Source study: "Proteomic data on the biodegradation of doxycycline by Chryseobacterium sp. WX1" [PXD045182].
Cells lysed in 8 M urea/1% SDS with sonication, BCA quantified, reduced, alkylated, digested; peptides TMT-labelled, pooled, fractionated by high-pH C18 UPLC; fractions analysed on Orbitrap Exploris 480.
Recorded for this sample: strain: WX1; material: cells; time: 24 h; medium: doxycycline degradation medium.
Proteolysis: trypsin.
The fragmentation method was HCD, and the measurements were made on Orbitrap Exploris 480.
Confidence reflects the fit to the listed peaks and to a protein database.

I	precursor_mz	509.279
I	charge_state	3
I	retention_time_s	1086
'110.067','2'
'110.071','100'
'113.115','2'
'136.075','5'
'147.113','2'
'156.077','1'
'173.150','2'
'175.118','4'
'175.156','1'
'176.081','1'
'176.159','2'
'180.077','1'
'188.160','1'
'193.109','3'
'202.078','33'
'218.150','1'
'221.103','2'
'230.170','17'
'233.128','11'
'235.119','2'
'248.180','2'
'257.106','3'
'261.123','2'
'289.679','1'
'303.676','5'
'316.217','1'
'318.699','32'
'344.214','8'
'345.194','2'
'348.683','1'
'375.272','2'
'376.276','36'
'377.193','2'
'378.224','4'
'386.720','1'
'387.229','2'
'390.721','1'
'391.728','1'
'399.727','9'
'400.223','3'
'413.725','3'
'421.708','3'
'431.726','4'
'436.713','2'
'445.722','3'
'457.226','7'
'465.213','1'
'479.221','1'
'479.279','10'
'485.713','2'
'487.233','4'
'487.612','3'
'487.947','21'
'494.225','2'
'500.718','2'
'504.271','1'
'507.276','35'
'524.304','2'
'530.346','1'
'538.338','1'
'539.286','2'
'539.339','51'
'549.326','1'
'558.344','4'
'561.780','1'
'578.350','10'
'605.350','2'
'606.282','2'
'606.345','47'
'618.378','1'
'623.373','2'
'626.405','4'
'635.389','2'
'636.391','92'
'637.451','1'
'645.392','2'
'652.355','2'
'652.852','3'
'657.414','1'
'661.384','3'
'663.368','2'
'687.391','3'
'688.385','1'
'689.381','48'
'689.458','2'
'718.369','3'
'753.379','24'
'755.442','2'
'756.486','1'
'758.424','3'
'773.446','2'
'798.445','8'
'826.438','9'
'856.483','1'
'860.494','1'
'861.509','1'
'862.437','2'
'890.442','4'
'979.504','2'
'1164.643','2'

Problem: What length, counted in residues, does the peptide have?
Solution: 8 residues long.

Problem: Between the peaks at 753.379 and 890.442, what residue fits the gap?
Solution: A residue mass of 137.059, that of histidine (H), matches the observed gap of 137.063.

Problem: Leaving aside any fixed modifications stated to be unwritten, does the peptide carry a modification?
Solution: Yes. On the peptide: a TMT 6/10/11-plex tag on the N-terminus, oxidation on M4 and a TMT 6/10/11-plex tag on K8.

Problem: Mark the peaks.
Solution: y1 = 376.276; y2 = 539.339; y3 = 636.391; y3 2+ = 318.699; y4 = 773.446; y4 2+ = 387.229; b1 = 344.214; b2 = 507.276; b3 = 606.345; b4 = 753.379; b5 = 890.442; b5 2+ = 445.722; y3-H2O = 618.378; y4-H2O = 755.442; y5-CH4SO = 856.483; b4-CH4SO = 689.381; b5-CH4SO = 826.438; a1 = 316.217; a2 = 479.279; a3 = 578.350; prec-CH4SO 3+ = 487.947; internal PY-CO = 233.128; internal HP = 235.119; internal PY = 261.123; immonium H = 110.071; immonium Y = 136.075; whole tag = 230.170

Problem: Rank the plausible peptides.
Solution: [+229.1629]-NYVM[+15.9949]HPYK[+229.1629]
Confidence: 99%